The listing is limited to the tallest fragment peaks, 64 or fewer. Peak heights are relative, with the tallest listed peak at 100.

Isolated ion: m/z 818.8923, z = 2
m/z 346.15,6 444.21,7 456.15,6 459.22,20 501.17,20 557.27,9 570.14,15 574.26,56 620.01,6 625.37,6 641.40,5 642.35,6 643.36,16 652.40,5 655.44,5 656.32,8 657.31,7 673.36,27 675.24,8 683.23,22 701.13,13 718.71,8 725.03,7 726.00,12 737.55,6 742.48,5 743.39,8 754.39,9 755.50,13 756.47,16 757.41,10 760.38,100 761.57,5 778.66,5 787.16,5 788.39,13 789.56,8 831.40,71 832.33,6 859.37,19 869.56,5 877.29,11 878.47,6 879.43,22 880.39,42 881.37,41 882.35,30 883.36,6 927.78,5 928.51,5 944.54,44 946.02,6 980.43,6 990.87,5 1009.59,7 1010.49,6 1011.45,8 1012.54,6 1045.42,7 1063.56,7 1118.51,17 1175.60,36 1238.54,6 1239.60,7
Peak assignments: y3 (346.15) | b4-H2O (444.21) | y4 (459.22) | b5-H2O (501.17) | y5-NH3 (557.27) | y5 (574.26) | y12-H2O 2+ (643.36) | y12 2+ (652.40) | y6-NH3 (656.32) | y6 (673.36) | b6-H2O (675.24) | y13 2+ (726.00) | y7-NH3 (743.39) | y14 2+ (754.39) | y7 (760.38) | y7 M+1 (761.57) | b7-H2O (788.39) | b7-H2O M+1 (789.56) | y8 (831.40) | y8 M+1 (832.33) | b8-H2O (859.37) | b8 (877.29) | b8 M+1 (878.47) | y9 (944.54) | b10-H2O (1045.42) | b10 (1063.56) | y10 (1118.51) | y11 (1175.60)
Interpretation: EGFQGC(pam)LASVDLNGR
Est. probability: 90%
Mods: propionamide on C6
Neutral mass: 1635.770 Da
Order taken from the database: N13-R15

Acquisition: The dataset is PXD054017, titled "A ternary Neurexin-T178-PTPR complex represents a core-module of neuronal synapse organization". Species listed for the study: Mus musculus and Rattus norvegicus. Experimental condition: material: brain membrane fraction; treatment: affinity purification with anti-NRX1-3; method: Orbitrap Elite, CID top10. Digestion: trypsin. Fragmentation by CID. Fragments were measured at unit resolution, so match them within 0.5 m/z.